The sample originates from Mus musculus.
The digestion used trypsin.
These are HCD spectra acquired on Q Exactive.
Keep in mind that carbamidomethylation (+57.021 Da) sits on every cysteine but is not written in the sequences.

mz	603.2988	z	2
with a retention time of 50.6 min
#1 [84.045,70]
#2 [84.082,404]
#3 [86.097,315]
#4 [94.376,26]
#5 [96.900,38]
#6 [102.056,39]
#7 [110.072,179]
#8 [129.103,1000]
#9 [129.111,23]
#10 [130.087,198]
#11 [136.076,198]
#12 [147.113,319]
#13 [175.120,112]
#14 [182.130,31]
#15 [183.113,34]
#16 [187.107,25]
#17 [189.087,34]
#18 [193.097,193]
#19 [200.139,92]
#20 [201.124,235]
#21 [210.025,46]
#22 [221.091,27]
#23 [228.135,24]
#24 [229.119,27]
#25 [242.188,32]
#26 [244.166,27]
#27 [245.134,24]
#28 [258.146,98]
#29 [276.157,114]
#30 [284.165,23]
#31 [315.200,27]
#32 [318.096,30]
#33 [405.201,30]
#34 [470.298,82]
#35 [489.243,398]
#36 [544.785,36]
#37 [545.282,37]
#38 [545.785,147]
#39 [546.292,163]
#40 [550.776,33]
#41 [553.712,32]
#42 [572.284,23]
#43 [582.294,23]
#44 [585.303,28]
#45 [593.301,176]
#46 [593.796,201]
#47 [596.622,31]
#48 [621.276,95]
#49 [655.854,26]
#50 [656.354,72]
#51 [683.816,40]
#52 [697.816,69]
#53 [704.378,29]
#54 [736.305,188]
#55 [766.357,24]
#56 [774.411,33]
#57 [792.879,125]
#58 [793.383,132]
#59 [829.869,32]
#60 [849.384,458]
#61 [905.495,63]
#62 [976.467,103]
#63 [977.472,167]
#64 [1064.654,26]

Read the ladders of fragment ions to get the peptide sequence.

The precursor has m/z 603.2988 and charge 2+, which gives a neutral mass of 1204.583 Da.

We read the y series from the C-terminus, starting from water plus a proton (19.018):
y1 147.113: +128.095 = K
y2 276.157: +129.044 = E
y3 405.201: +129.044 = E
y5 621.276: +216.075 = a gap that fits D + T, or E + S (order open)
y6 736.305: +115.029 = D
y7 849.384: +113.079 = L/I
y8 977.472: +128.088 = K
From the end of the y ladder to the whole peptide (MH+): 228.12 = a gap that fits D + L/I, or E + V (order open)

b-ion series, N-terminus onward, starting at 1.007 (a proton):
b2 229.119: +228.112 = a gap that fits D + L/I, or E + V, or M + P (order open)
b4 470.298: +241.179 = a gap that fits K + L/I (order open)

From these steps alone: {228.112}KLD{216.075}EEK. L is written for L/I.

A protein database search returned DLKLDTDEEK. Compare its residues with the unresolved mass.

DL accounts for the 228.112 gap (calc. 228.111).
TD accounts for the 216.075 gap (calc. 216.075).
The whole peptide comes to 1204.582 Da, against 1204.583 measured.

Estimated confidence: 99%
Identified fragments: {"84.045": "imm(E-H2O)", "84.082": "imm(K-NH3)", "86.097": "imm(L/I)", "102.056": "imm(E)", "129.103": "y1-H2O", "130.087": "y1-NH3", "147.113": "y1", "201.124": "a2", "229.119": "b2", "242.188": "int(LK)", "258.146": "y2-H2O", "276.157": "y2", "284.165": "b5-H2O++", "405.201": "y3", "470.298": "b4", "489.243": "y8++", "545.785": "y9++", "546.292": "y9++ 13C", "621.276": "y5", "736.305": "y6", "849.384": "y7", "977.472": "y8"}